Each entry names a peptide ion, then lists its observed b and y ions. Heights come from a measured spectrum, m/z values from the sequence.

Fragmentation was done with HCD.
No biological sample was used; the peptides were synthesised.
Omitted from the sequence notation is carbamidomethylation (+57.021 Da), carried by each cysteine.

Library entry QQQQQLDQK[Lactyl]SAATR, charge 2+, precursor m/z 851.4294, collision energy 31
175.119	40	y1
257.124	93	b2
276.167	40	y2
347.204	61	y3
385.183	44	b3
418.241	37	y4
505.273	71	y5
513.242	13	b4
531.283	2	y9²⁺
595.312	8	y10²⁺
599.297	2	b9²⁺
641.300	3	b5
659.341	9	y11²⁺
705.389	41	y6
754.384	7	b6
787.400	38	y13²⁺
833.448	85	y7
869.411	5	b7
948.474	100	y8
1061.559	84	y9
1189.617	61	y10
1317.676	22	y11
1426.692	1	b12
1445.734	39	y12

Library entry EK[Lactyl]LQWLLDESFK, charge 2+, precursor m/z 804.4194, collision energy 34
147.113	29	y1
294.181	22	y2
330.166	95	b2
381.213	36	y3
443.250	32	b3
510.256	44	y4
571.309	5	b4
625.283	52	y5
738.367	69	y6
851.451	68	y7
983.556	9	b7
1037.530	100	y8
1165.589	35	y9
1278.673	41	y10

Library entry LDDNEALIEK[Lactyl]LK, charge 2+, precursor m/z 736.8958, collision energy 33
147.113	56	y1
229.118	65	b2
260.197	33	y2
344.145	22	b3
458.188	9	b4
460.313	48	y3
587.231	14	b5
589.356	77	y4
658.268	10	b6
702.440	83	y5
771.352	10	b7
815.524	81	y6
886.561	100	y7
1015.603	25	y8
1129.646	14	y9
1244.673	21	y10
1359.700	18	y11

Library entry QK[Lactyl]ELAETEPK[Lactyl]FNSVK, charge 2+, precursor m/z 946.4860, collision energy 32
147.113	21	y1
246.181	5	y2
329.182	58	b2
333.213	16	y3
446.250	9	y7²⁺
447.256	6	y4
458.225	35	b3
501.243	5	b8²⁺
561.295	1	y9²⁺
571.309	12	b4
594.325	14	y5
642.346	4	b5
771.388	3	b6
780.383	5	b12²⁺
782.399	1	y13²⁺
794.441	6	y6
873.433	3	b14²⁺
891.493	100	y7
1020.536	20	y8
1121.584	37	y9
1250.626	21	y10
1321.663	28	y11
1434.747	11	y12
1563.790	24	y13

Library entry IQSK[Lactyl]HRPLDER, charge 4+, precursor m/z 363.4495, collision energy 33
175.119	24	y1
304.162	100	y2
308.167	6	y7³⁺
315.166	7	y5²⁺
374.872	3	y8³⁺
393.217	15	y6²⁺
419.188	13	y3
461.746	32	y7²⁺
532.273	9	y4
561.804	8	y8²⁺
605.320	8	y9²⁺
629.325	29	y5

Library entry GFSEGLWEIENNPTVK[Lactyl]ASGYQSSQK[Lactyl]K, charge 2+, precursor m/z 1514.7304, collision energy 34
347.229	63	y2
562.320	35	y4
649.352	59	y5
777.410	38	y6
940.473	19	y7
997.495	56	y8
1019.483	24	b9
1084.527	92	y9
1155.564	100	y10
1355.680	78	y11
1652.849	70	y14

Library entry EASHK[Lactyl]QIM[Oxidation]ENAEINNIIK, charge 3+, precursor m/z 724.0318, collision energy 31
147.113	100	y1
187.144	81	y3²⁺
201.087	61	b2
244.166	49	y4²⁺
260.197	18	y2
357.729	7	y6²⁺
373.281	2	y3
377.180	26	b6²⁺
425.178	13	b4
433.722	27	b7²⁺
507.240	36	b8²⁺
601.367	62	y5
625.294	22	b5
664.301	30	b11²⁺
709.371	18	y12²⁺
714.451	81	y6
753.353	90	b6
843.493	42	y7
866.437	55	b7
914.531	63	y8
985.504	2	y16²⁺
1012.491	5	b17²⁺
1013.472	4	b8
1028.573	13	y9
1157.616	10	y10
1417.736	8	y12

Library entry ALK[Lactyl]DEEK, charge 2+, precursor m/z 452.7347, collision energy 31
147.113	26	y1
185.128	25	b2
276.155	14	y2
315.161	1	b5²⁺
360.674	11	y5²⁺
385.245	9	b3
405.198	9	y3
417.216	26	y6²⁺
500.271	4	b4
520.225	33	y4
629.314	1	b5
720.341	100	y5
758.357	2	b6
833.425	14	y6

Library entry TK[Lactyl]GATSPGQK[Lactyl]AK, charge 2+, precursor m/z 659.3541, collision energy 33
147.113	29	y1
218.150	9	y2
302.171	29	b2
359.193	41	b3
418.266	17	y3
430.230	12	b4
608.830	11	y11²⁺
700.399	47	y6
787.431	27	y7
888.479	33	y8
959.516	11	y9
1016.537	100	y10

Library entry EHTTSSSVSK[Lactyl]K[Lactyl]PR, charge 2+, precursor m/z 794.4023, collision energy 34
175.119	25	y1
267.109	100	b2
272.172	18	y2
368.156	20	b3
469.204	6	b4
472.288	14	y3
560.304	12	y9²⁺
672.404	8	y4
759.436	32	y5
858.504	11	y6
945.536	24	y7
1032.568	40	y8
1119.600	52	y9
1220.648	65	y10
1321.696	98	y11